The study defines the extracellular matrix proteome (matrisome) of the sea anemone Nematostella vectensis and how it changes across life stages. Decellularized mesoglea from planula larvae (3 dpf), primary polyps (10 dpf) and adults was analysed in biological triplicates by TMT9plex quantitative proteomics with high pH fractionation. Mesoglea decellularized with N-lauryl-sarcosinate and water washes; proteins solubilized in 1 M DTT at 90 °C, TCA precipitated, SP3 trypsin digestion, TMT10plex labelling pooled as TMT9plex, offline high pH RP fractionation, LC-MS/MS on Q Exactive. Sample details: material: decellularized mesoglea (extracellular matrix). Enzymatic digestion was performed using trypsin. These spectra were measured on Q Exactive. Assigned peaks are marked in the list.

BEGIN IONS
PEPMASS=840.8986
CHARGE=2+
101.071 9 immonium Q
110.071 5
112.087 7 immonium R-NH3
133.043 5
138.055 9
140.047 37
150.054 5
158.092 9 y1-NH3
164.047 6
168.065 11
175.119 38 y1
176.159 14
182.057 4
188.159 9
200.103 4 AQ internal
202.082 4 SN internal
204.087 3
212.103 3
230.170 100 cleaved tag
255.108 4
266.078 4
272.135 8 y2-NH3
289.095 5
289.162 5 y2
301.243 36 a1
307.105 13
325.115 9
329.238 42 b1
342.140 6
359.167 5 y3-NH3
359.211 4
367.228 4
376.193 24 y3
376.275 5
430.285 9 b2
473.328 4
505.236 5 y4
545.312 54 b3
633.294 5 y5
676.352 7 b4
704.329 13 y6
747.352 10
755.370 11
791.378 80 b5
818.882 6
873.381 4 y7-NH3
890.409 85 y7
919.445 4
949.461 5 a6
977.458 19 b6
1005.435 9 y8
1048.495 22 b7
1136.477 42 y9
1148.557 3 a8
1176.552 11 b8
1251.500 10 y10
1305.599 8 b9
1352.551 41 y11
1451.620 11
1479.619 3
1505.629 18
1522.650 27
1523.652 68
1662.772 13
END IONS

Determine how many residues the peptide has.
Peptide length = 12 residues.

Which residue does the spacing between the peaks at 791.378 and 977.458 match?
The step is 186.080; tryptophan (W) has residue mass 186.079 and matches it.

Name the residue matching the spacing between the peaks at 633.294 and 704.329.
A residue mass of 71.037, that of alanine (A), matches the observed gap of 71.035.

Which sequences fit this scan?
(tmt)-VTDMDWAQESNR
Chance of being right: 99%

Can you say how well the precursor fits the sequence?
Against the calculated m/z of 840.8961, the error is +3.0 ppm.